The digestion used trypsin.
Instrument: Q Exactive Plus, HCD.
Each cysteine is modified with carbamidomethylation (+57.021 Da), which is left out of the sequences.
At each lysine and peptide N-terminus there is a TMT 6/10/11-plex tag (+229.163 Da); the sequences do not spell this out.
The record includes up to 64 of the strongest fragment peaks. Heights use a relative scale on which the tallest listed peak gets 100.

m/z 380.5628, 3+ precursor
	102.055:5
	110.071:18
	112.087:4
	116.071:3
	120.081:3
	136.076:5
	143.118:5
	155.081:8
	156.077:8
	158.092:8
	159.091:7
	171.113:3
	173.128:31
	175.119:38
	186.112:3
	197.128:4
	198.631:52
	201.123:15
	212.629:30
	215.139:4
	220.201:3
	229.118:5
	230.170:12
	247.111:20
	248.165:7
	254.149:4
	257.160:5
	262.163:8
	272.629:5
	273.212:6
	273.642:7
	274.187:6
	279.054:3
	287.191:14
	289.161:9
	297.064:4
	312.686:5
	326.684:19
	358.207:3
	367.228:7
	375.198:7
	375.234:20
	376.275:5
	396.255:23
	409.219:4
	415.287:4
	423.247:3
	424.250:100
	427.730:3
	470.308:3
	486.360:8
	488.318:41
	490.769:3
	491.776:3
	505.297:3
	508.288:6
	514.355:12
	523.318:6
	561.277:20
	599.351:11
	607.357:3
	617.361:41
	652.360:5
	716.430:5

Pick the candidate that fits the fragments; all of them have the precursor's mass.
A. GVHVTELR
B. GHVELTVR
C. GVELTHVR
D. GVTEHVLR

GHVELTVR, labeled B. The b and y ions that match come to 5 for A, 13 for B, 3 for C and 2 for D.

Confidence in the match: near certain, 99%
Labelled peaks: {"y1": 175.119, "y2": 274.187, "y3": 375.234, "y4": 488.318, "y5": 617.361, "y6": 716.430, "b1": 287.191, "b2": 424.250, "b2^2": 212.629, "b3": 523.318, "b3^2": 262.163, "b4": 652.360, "b4^2": 326.684, "y1-NH3": 158.092, "y2-NH3": 257.160, "y3-NH3": 358.207, "y4-H2O": 470.308, "y5-H2O": 599.351, "a2": 396.255, "int. TV-CO": 173.128, "int. LT-H2O": 197.128, "int. TV": 201.123, "int. LT": 215.139, "int. VE": 229.118, "imm. E": 102.055, "imm. H": 110.071, "imm. R-NH3": 112.087, "cleaved tag": 230.170}